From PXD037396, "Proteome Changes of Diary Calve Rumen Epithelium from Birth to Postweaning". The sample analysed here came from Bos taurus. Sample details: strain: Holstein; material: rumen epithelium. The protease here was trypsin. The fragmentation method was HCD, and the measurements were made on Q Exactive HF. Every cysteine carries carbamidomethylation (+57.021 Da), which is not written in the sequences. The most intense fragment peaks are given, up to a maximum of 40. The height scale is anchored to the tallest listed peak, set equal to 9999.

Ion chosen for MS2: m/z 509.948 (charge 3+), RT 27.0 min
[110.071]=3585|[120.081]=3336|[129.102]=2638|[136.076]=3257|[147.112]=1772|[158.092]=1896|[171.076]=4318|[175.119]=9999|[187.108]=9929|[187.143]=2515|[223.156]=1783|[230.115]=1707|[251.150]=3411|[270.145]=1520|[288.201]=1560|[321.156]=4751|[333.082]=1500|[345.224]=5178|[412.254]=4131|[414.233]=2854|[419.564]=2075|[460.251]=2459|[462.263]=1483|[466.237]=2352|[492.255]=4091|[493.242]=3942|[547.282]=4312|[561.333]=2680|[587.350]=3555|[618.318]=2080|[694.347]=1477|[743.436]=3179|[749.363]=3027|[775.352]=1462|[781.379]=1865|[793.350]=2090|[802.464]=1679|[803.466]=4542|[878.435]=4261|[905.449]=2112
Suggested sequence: GTIHLKPSFSN[Deamidated]GLR (confident, 99%)
Molecular formula: C68H110N20O20
Backbone bonds with an ion: 9 of 13
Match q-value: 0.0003
Measured neutral mass: 1526.822 Da
Stretches of unproven order: G1-I3, H4-K6
Assignments: immonium H at 110.071, immonium F at 120.081, y1-NH3+ at 158.092, y1+ at 175.119, y2+ at 288.201, y3+ at 345.224, y11+++ at 419.564, y4+ at 460.251, y5+ at 547.282, y6+ at 694.347, y7+ at 781.379, y8+ at 878.435